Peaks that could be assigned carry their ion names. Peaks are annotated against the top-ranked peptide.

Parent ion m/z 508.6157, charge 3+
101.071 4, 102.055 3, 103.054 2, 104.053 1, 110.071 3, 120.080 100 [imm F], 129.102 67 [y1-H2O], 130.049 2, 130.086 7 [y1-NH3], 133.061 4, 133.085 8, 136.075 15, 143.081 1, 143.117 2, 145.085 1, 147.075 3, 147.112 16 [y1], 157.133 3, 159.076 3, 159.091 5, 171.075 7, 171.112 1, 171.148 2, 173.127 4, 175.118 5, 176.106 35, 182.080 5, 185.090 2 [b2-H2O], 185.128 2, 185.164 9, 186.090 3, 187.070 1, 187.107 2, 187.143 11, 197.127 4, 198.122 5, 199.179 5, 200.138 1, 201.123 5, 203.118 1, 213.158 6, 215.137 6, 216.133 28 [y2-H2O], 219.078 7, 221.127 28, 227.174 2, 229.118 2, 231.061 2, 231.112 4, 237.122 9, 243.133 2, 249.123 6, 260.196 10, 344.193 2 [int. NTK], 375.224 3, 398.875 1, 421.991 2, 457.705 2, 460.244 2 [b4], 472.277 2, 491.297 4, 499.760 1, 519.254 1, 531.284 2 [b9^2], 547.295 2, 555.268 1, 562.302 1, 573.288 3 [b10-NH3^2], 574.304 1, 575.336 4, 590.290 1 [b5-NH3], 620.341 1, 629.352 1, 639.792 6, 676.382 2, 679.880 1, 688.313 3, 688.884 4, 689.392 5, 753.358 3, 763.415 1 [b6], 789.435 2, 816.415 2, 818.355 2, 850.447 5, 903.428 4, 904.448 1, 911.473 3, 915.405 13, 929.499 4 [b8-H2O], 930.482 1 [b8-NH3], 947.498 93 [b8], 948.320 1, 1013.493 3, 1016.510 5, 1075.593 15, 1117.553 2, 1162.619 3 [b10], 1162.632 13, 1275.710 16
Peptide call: TTTRFRPSNTKSK 95%
Modified residues: none; Cleavages seen: 6 of 12; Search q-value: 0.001

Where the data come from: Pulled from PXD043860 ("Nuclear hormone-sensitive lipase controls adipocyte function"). The sample under study is from Homo sapiens. Proteins were proteolysed with trypsin. Note that the instrument was Q Exactive. Note that fragments of known charge are reported as if singly charged.